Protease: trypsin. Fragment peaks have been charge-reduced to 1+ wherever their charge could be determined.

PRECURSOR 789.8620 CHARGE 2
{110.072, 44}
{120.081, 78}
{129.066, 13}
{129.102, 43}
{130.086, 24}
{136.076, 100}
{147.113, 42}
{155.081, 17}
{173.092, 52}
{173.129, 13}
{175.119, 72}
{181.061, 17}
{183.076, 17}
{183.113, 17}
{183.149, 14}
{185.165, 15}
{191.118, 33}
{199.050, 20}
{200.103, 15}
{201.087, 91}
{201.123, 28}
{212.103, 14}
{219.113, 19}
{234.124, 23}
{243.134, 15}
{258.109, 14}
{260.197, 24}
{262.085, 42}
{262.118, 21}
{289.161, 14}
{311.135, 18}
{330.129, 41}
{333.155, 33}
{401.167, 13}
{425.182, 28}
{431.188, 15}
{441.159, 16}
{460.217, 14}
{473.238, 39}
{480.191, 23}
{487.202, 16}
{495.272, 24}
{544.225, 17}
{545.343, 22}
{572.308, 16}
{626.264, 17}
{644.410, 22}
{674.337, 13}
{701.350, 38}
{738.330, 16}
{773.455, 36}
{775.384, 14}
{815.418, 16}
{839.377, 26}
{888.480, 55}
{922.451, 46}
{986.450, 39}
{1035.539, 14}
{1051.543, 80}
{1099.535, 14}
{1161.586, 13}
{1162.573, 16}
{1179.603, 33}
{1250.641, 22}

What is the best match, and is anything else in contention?
AFNM(ox)IFTSM(ox)EDLK (99%)

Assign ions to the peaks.
120.08 is imm(F), 129.10 is y1-H2O, 130.09 is y1-NH3, 147.11 is y1, 191.12 is a2, 219.11 is b2, 260.20 is y2, 333.16 is b3, 480.19 is b4, 674.34 is y6-CH4SO, 738.33 is y6, 775.38 is y7-CH4SO, 839.38 is y7, 922.45 is y8-CH4SO, 986.45 is y8, 1035.54 is y9-CH4SO, 1099.54 is y9

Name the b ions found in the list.
b2, b3 and b4.

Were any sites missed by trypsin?
None were missed.

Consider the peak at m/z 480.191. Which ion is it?
Peak at m/z 480.191, assigned b4: the first 4 residues (AFNM), charge 1+.

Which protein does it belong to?
Protein claret segregational (LOC118267109, A0A2H1WLZ7, Spodoptera frugiperda), residues 405 to 417.